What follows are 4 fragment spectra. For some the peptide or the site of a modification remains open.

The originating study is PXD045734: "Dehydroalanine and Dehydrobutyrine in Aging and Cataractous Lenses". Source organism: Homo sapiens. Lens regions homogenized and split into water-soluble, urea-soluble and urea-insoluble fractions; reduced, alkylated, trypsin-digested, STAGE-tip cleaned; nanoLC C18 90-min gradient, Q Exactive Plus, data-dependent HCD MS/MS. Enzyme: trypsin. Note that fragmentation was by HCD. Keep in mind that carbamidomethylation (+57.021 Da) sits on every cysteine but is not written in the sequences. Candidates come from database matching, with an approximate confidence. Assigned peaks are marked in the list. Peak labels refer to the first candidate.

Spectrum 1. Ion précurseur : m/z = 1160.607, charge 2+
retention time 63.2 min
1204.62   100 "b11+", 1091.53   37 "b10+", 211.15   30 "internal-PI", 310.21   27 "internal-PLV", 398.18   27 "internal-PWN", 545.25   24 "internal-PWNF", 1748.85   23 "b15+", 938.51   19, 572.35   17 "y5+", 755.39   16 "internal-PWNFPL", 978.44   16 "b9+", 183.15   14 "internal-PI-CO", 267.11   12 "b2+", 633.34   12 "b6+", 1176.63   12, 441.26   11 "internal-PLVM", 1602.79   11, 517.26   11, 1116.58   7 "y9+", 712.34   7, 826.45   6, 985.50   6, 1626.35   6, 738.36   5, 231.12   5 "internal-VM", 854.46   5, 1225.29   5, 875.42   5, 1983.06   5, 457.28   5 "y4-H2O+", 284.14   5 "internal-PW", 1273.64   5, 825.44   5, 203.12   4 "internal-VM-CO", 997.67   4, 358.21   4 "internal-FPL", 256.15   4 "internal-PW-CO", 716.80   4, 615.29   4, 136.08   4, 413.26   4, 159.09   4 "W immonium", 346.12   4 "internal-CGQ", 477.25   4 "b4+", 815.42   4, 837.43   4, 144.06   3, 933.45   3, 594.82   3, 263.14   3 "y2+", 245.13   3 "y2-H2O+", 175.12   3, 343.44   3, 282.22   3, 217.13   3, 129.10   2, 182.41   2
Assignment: HEPIGVCGQIIPWNFPLVML, probability 90%
Molecular formula: C109H166N26O26S2; Theoretical neutral mass: 2319.1908 Da; Organism: Homo sapiens

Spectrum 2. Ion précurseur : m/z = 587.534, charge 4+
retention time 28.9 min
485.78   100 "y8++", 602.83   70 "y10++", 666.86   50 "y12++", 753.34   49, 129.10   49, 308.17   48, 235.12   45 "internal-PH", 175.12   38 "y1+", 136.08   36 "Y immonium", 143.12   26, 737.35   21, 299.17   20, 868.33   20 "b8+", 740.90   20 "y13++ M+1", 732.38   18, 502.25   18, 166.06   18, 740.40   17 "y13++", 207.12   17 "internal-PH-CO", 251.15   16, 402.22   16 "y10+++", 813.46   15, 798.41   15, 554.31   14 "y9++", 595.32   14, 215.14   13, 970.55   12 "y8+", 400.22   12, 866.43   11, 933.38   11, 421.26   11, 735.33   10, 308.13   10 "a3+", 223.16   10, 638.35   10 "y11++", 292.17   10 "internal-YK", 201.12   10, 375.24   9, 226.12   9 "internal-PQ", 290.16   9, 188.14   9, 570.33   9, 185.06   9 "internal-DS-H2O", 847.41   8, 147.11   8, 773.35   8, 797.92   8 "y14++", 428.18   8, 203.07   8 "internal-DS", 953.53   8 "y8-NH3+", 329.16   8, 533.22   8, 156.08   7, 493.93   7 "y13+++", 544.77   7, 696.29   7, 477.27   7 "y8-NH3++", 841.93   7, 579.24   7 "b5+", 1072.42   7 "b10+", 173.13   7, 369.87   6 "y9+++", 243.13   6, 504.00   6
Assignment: GDYKDSSDFGAPHPQVQ[+0.9840]SVRR, probability 50%; alternatively GDYKDSSDFGAPHPQ[+0.9840]VQSVRR, probability 35%
Localization is not certain.
Organism: Homo sapiens

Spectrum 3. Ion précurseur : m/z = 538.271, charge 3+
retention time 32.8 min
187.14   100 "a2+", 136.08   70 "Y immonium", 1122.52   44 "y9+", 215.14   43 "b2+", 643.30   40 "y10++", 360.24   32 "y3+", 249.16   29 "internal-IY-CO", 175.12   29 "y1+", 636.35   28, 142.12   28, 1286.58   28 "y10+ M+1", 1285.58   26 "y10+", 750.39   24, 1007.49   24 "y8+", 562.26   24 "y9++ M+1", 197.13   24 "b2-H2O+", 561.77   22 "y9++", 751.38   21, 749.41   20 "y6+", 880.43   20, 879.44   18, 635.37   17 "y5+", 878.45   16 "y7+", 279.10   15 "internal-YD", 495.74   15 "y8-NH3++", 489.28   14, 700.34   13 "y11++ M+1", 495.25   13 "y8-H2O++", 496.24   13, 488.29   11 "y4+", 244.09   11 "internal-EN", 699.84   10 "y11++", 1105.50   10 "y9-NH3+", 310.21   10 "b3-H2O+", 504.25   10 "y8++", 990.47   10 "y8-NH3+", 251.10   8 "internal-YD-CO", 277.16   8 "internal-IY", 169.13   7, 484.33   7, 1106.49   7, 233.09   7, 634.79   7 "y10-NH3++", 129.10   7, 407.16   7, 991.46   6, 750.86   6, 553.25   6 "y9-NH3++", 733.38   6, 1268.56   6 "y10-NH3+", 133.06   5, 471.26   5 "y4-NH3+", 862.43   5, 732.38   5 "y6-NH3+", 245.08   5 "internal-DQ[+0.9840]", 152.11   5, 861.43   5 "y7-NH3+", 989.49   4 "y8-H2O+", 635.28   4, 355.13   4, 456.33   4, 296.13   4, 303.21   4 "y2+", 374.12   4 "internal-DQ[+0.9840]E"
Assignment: ITIYDQ[+0.9840]ENFQGKR, probability 50%; alternatively ITIYDQEN[+0.9840]FQGKR, probability 25%; alternatively ITIYDQENFQ[+0.9840]GKR, probability 25%
Localization is not certain.
Organism: Homo sapiens

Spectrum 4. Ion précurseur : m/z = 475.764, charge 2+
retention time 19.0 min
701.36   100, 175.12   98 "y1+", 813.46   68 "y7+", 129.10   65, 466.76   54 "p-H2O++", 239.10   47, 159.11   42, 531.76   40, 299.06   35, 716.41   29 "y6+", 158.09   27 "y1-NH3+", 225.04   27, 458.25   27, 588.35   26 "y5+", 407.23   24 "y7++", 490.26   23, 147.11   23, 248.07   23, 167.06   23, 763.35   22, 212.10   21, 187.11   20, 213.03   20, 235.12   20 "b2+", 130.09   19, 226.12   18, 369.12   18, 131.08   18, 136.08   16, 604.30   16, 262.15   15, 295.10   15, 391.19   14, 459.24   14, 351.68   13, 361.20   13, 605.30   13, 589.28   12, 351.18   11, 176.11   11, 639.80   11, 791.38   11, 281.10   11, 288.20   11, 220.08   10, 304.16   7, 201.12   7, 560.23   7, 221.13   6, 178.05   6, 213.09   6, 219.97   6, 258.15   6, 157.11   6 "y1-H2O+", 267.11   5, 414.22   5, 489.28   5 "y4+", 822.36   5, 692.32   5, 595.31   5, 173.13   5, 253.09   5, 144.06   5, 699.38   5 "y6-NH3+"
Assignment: HPQVQSVR, probability 99%
Molecular formula: C40H67N15O12; Theoretical neutral mass: 949.5094 Da; Organism: Homo sapiens